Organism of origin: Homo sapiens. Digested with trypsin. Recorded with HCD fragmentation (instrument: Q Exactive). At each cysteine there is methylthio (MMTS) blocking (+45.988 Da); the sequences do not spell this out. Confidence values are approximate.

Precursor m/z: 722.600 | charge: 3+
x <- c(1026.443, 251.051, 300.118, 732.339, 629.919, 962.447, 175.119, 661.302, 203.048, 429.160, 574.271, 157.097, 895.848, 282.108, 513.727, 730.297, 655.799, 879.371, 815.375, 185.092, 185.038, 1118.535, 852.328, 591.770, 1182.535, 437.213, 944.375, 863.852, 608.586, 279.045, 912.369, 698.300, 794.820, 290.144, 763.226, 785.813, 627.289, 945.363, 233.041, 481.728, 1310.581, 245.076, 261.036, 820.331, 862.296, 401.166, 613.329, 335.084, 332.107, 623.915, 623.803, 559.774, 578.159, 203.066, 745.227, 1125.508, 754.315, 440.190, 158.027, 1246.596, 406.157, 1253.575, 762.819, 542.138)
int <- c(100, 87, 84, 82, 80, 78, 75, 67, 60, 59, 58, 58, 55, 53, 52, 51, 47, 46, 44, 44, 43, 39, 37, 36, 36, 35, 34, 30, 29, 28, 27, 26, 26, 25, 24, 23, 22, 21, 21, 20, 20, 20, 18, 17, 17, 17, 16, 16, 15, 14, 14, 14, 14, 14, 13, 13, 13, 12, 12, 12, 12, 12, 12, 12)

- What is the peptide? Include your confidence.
  ECPSDECGAGVFM(ox)ASHFDR
Match probability: 99%

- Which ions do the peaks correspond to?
  175.119: y1 +R, 290.144: y2 +D, 437.213: y3 +F, 574.271: y4 +H, 661.302: y5 +S, 732.339: y6 +A, 879.371: y7 +M(ox), 440.190: y7^2+, 1026.443: y8 +F, 513.727: y8^2+, 1125.508: y9 +V, 1182.535: y10 +G, 591.770: y10^2+, 1253.575: y11 +A, 627.289: y11^2+, 1310.581: y12 +G, 655.799: y12^2+, 730.297: y13^2+ +C, 794.820: y14^2+ +E, 852.328: y15^2+ +D, 895.848: y16^2+ +S, 944.375: y17^2+ +P, 629.919: y17^3+, 279.045: b2 +EC, 578.159: b5 +PSD, 815.375: y7-CH4SO, 962.447: y8-CH4SO, 481.728: y8-CH4SO^2+, 1118.535: y10-CH4SO, 559.774: y10-CH4SO^2+, 1246.596: y12-CH4SO, 623.803: y12-CH4SO^2+, 698.300: y13-CH4SO^2+, 762.819: y14-CH4SO^2+, 785.813: y14-H2O^2+, 820.331: y15-CH4SO^2+, 863.852: y16-CH4SO^2+, 912.369: y17-CH4SO^2+, 261.036: b2-H2O, 251.051: a2, 157.097: internal-GV, 185.092: internal-PS, 203.066: internal-SD, 245.076: internal-DE, 282.108: internal-PSD-H2O, 300.118: internal-PSD, 332.107: internal-SDE, 335.084: internal-CGAG, 429.160: internal-PSDE